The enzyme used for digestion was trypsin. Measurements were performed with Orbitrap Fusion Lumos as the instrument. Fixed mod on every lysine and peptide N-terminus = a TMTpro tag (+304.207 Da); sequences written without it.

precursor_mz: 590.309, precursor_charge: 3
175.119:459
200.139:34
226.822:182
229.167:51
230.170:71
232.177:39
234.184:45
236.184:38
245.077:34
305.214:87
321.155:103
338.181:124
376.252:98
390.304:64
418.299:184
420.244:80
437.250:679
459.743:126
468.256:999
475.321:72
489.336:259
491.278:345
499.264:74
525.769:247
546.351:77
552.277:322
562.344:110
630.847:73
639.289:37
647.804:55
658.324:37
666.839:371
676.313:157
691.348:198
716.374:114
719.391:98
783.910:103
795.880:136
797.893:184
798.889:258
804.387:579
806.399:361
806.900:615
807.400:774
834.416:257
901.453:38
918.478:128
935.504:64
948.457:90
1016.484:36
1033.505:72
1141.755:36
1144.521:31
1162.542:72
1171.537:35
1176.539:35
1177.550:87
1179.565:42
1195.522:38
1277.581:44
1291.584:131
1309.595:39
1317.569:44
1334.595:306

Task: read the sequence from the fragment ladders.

Given a precursor m/z of 590.309 and a charge of 3+, the neutral mass equals 1767.905 Da.

y-ion series, C-terminus onward, starting at 19.018 (water plus a proton):
y1 175.119: +156.101 = R
y2 338.181: +163.062 = Y
y3 437.250: +99.069 = V
y4 552.277: +115.027 = D
y(n) 935.504: +383.227 = a gap, not read here
y(n) 1179.565: +244.061 = a gap, perhaps D + E
Mass difference, last y ion to MH+: 589.35 = a gap, perhaps E + R, or V + W, after taking off the terminal +304.21

From the N-terminus, the b series, with one proton (1.007) as its origin:
b1 418.299: +417.292 = L/I with the terminal +304.21
b2 475.321: +57.022 = G
b4 719.391: +244.070 = a gap, perhaps D + E, or M(+15.99) + P
b5 834.416: +115.025 = D
b6 948.457: +114.041 = N

Between the cleavages of b 475.321 and y 1179.565, by the precursor mass: 115.03 = D
Between the cleavages of b 719.391 and y 1179.565, by the precursor mass: 129.04 = E
Between the cleavages of b 948.457 and y 552.277, by the precursor mass: 269.19 = a gap, perhaps L/I + R

Combined: LGDEDN[269.19 Da]DVYR. These steps give only the mass of each gap. L is written for L/I.

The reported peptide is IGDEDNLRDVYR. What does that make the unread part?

269.19 = LR (calculated 269.185)
Calculated mass 1767.908 Da; observed 1767.905 Da.

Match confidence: 99%
Matched peaks: [(175.119, "y1"), (338.181, "y2"), (437.250, "y3"), (552.277, "y4"), (935.504, "y7"), (468.256, "y7++"), (525.769, "y8++"), (1179.565, "y9"), (647.804, "y10++"), (676.313, "y11++"), (418.299, "b1"), (475.321, "b2"), (719.391, "b4"), (834.416, "b5"), (948.457, "b6"), (666.839, "b9++"), (716.374, "b10++"), (321.155, "y2-NH3"), (691.348, "y5-NH3"), (918.478, "y7-NH3"), (459.743, "y7-NH3++"), (1033.505, "y8-NH3"), (1162.542, "y9-NH3"), (1277.581, "y10-NH3"), (639.289, "y10-NH3++"), (1334.595, "y11-NH3"), (658.324, "b9-NH3++"), (390.304, "a1"), (245.077, "internal DE"), (499.264, "internal DNLR"), (305.214, "tag ion")]